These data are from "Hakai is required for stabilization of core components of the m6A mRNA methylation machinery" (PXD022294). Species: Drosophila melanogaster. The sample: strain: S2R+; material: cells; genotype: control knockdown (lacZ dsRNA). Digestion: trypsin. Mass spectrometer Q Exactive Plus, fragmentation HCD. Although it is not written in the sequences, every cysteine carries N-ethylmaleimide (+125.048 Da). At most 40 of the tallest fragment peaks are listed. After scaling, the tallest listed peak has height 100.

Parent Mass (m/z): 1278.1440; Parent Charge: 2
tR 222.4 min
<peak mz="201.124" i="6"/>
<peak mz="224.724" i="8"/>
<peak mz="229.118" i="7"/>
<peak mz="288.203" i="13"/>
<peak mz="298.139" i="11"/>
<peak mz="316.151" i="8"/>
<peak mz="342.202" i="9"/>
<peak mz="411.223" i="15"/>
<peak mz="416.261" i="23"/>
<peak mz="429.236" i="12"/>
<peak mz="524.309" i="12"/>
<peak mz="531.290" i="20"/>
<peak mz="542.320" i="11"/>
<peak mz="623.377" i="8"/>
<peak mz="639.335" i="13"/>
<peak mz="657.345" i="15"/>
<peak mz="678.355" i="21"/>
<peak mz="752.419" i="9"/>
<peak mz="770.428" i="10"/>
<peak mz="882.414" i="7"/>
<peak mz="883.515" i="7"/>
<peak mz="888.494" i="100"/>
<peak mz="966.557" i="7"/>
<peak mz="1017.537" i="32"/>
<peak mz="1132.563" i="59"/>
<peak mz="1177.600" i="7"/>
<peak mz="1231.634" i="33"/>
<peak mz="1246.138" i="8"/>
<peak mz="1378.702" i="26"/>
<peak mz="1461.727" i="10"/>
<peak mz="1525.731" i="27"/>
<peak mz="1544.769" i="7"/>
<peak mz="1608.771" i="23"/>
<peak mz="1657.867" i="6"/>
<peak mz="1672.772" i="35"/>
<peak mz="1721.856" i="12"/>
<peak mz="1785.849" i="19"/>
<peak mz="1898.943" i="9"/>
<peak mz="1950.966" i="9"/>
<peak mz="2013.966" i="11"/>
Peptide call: VESILDLLM[Oxidation]M[Oxidation]FVDEPLFDQLR
Posterior probability: 0.98
Other candidates: none
Calculated mass: 2554.2699 Da; Matched intensity: 91%; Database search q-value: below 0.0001; Protein match: RE02581p (Nrd1, Q5U158); Order not fixed by the main ion series: V1-E2, P15-L16, L20-R21
Interpreted peaks:
<peak mz="201.124" i="6"/> [a2]
<peak mz="224.724" i="8"/> [?]
<peak mz="229.118" i="7"/> [b2]
<peak mz="288.203" i="13"/> [y2]
<peak mz="298.139" i="11"/> [b3-18]
<peak mz="316.151" i="8"/> [b3]
<peak mz="342.202" i="9"/> [ILD internal]
<peak mz="411.223" i="15"/> [b4-18]
<peak mz="416.261" i="23"/> [y3]
<peak mz="429.236" i="12"/> [b4]
<peak mz="524.309" i="12"/> [b5-18]
<peak mz="531.290" i="20"/> [y4]
<peak mz="542.320" i="11"/> [b5]
<peak mz="623.377" i="8"/> [?]
<peak mz="639.335" i="13"/> [b6-18]
<peak mz="657.345" i="15"/> [b6]
<peak mz="678.355" i="21"/> [y5]
<peak mz="752.419" i="9"/> [b7-18]
<peak mz="770.428" i="10"/> [b7]
<peak mz="882.414" i="7"/> [?]
<peak mz="883.515" i="7"/> [b8]
<peak mz="888.494" i="100"/> [y7]
<peak mz="966.557" i="7"/> [b9-64]
<peak mz="1017.537" i="32"/> [y8]
<peak mz="1132.563" i="59"/> [y9]
<peak mz="1177.600" i="7"/> [?]
<peak mz="1231.634" i="33"/> [y10]
<peak mz="1246.138" i="8"/> [precursor-64(2+)]
<peak mz="1378.702" i="26"/> [y11]
<peak mz="1461.727" i="10"/> [?]
<peak mz="1525.731" i="27"/> [y12]
<peak mz="1544.769" i="7"/> [?]
<peak mz="1608.771" i="23"/> [y13-64]
<peak mz="1657.867" i="6"/> [?]
<peak mz="1672.772" i="35"/> [y13]
<peak mz="1721.856" i="12"/> [y14-64]
<peak mz="1785.849" i="19"/> [y14]
<peak mz="1898.943" i="9"/> [y15]
<peak mz="1950.966" i="9"/> [?]
<peak mz="2013.966" i="11"/> [y16]